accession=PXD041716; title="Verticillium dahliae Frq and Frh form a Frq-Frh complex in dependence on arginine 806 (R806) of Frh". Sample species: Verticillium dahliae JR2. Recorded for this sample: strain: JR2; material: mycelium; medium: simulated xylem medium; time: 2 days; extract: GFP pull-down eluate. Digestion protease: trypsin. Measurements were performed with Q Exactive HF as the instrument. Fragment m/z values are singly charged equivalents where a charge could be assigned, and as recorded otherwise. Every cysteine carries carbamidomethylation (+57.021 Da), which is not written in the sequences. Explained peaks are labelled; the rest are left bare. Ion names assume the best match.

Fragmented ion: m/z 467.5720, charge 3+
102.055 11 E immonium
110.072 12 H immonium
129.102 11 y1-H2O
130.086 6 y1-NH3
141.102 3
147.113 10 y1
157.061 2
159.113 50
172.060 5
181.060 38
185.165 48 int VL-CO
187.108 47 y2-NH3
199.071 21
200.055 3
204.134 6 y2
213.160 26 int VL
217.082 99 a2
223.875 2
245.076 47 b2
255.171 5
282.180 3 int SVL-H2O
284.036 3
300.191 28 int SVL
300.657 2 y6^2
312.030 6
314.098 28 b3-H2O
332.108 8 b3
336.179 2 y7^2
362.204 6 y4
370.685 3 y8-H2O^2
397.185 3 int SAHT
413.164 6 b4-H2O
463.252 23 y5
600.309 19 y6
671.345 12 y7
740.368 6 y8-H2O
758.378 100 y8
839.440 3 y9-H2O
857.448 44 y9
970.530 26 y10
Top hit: DESVLVSAHTSAGK
Probability: 99%
Not ruled out: none
Theoretical neutral mass: 1399.6943 Da
Matched intensity: 82%
Bond coverage: 11 of 13
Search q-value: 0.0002
Observed mass: 1399.694 Da